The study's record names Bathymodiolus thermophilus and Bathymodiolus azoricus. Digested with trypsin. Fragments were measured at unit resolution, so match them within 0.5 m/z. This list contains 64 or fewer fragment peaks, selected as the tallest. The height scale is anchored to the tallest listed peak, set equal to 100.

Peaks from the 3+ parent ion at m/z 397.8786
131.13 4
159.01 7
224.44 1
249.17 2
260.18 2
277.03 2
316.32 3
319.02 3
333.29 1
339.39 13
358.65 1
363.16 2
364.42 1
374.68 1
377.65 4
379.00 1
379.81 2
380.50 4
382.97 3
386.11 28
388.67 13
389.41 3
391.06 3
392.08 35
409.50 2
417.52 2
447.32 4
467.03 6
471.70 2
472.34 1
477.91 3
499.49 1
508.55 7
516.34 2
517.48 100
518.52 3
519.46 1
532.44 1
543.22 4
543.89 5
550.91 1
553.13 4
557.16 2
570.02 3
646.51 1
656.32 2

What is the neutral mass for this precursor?
The value is 1190.614 Da, the product of (m/z − 1.00728) and 3.

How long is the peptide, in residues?
12 amino acid residues.

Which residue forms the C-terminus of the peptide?
K (lysine).

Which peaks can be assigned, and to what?
131.13 is a_2 | 159.01 is b_2 | 316.32 is y_6(2+) | 339.39 is y_10-H2O(3+) | 392.08 is p-H2O(3+) | 409.50 is y_8(2+) | 447.32 is y_4 | 467.03 is y_9(2+) | 517.48 is y_10(2+) | 543.22 is b_6-H2O | 656.32 is b_7-H2O

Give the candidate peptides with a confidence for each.
SATDGEIATAKK (0.99)

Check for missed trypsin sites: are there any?
missed=1; after K11.